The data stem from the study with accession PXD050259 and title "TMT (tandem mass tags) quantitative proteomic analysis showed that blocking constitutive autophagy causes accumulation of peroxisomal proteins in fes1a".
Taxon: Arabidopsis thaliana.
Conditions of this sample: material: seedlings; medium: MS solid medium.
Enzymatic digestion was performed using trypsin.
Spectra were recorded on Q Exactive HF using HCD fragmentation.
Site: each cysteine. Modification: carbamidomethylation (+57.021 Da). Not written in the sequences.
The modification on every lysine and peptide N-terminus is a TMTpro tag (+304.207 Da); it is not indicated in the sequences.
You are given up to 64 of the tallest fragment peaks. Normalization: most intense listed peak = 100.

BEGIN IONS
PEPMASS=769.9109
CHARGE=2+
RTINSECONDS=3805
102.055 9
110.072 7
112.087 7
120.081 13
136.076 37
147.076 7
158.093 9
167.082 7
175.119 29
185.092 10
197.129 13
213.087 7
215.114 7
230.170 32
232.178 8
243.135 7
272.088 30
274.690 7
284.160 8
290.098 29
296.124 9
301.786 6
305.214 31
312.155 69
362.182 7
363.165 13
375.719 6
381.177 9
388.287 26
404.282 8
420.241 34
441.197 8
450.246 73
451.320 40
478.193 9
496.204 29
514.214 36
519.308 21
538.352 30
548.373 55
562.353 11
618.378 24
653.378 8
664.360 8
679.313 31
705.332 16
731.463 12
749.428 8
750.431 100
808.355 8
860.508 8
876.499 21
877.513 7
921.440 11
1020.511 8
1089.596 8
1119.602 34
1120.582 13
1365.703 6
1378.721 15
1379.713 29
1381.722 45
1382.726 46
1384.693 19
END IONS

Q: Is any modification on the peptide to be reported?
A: No, none to report.

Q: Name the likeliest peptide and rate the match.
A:
* DVVLEGGDAFGR	near certain, 99%

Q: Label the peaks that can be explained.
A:
- 102.055: E immonium
- 112.087: R-NH3 immonium
- 120.081: F immonium
- 158.093: y1-NH3+
- 175.119: y1+
- 215.114: y2-NH3+
- 305.214: tag ion
- 362.182: y3-NH3+
- 420.241: b1+
- 450.246: y4+
- 519.308: b2+
- 618.378: b3+
- 679.313: y7+
- 731.463: b4+
- 808.355: y8+
- 860.508: b5+
- 921.440: y9+
- 1020.511: y10+